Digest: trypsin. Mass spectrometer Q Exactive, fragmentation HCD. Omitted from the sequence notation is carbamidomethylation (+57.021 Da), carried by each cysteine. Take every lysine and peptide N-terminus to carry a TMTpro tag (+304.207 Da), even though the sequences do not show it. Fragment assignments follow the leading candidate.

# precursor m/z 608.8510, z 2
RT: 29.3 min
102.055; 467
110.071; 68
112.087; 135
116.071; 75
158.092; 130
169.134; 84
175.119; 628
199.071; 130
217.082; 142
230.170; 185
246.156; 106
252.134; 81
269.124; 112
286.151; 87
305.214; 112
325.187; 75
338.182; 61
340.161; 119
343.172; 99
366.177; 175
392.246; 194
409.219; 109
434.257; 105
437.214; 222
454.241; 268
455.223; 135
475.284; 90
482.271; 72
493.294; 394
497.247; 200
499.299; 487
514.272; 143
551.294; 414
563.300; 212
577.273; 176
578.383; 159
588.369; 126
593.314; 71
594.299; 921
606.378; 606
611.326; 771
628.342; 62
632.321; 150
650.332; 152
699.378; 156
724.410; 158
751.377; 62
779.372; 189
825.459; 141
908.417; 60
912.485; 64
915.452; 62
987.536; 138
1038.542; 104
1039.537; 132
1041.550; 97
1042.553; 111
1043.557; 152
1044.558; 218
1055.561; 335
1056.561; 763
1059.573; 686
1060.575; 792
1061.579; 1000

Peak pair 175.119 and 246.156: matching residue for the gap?
Spacing 71.037 -> alanine (A), residue mass 71.037.

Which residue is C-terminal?
Arginine, symbol R.

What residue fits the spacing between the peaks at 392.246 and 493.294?
The observed gap, 101.048, agrees with the residue mass of threonine (T), 101.048.

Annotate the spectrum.
112.09 = immonium R-NH3, 158.09 = y1-NH3, 175.12 = y1, 246.16 = y2, 252.13 = int PPG, 269.12 = int PGN, 305.21 = tag ion, 340.16 = int PGNA, 343.17 = y3-NH3, 366.18 = int PPGN, 392.25 = b1, 437.21 = int PPGNA, 475.28 = b2-H2O, 493.29 = b2, 497.25 = y5-NH3, 514.27 = y5, 578.38 = a3, 588.37 = b3-H2O, 594.30 = y6-NH3, 606.38 = b3, 611.33 = y6, 724.41 = y7, 825.46 = y8

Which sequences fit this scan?
STLPPGNAR - very high

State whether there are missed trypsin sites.
No, none.